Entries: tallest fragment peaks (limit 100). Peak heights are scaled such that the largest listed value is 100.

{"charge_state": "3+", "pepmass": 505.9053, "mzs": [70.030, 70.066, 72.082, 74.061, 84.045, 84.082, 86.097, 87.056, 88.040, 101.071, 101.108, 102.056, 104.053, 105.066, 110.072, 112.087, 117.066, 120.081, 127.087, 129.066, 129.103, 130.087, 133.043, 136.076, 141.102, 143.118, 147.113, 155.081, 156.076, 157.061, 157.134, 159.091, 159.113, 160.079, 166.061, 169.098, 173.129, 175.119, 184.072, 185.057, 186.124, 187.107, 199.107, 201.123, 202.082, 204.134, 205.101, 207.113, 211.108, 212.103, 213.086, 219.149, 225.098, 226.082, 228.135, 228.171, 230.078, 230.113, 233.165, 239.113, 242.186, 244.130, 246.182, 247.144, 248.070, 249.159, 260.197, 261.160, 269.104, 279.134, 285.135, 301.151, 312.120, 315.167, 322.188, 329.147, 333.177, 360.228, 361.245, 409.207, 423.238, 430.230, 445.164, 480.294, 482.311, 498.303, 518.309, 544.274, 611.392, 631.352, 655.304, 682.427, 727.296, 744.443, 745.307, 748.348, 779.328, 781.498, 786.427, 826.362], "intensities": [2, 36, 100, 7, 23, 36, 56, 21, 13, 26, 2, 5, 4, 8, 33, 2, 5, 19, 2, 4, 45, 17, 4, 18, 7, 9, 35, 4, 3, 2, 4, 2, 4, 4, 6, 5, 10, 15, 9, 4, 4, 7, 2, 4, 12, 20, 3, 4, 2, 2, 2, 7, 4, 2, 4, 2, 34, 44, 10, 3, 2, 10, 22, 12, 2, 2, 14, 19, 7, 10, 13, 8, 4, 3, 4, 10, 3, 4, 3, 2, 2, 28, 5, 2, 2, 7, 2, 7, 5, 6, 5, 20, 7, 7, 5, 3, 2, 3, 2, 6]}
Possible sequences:
1. FHC[Carbamidomethyl]VGGSVQNPE[Carbamidomethyl]K	good, 85%
Molecular formula: C64H98N20O21S | Calculated mass: 1514.6936 Da | Matched intensity: 49% | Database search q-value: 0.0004 | Protein: Neuroendocrine convertase 2 (Pcsk2, P21661) | Order taken from the database: F1-H2, V4-S7, V8-Q9
Assignments: imm(V) at 72.082 | y1-H2O+ at 129.103 | imm(P) at 70.066 | imm(K-NH3) at 84.082 | y1+ at 147.113 | imm(H) at 110.072 | y3+ at 430.230 | imm(Q) at 101.071 | imm(Q-NH3) at 84.045 | imm(N) at 87.056 | imm(F) at 120.081 | y1-NH3+ at 130.087 | b2+ at 285.135 | int. GGS at 202.082 | int. GSV at 244.130 | int. GGS-H2O at 184.072 | int. VGGS at 301.151 | b7-H2O+ at 727.296 | y1++ at 74.061 | y4+ at 544.274 | b8-H2O+ at 826.362 | y5-NH3+ at 655.304 | b3+ at 445.164 | b7+ at 745.307 | imm(C(cam)) at 133.043 | y2+ at 333.177 | y2-H2O+ at 315.167 | imm(K) at 101.108

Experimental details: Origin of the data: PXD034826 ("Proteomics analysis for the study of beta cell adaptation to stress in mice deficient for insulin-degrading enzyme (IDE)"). Sample: Mus musculus. The sample: strain: NOD; material: pancreatic islets. The protease used was trypsin. Mass spectrometer used: timsTOF. Charge deconvolution was applied to those fragments whose charge was readable.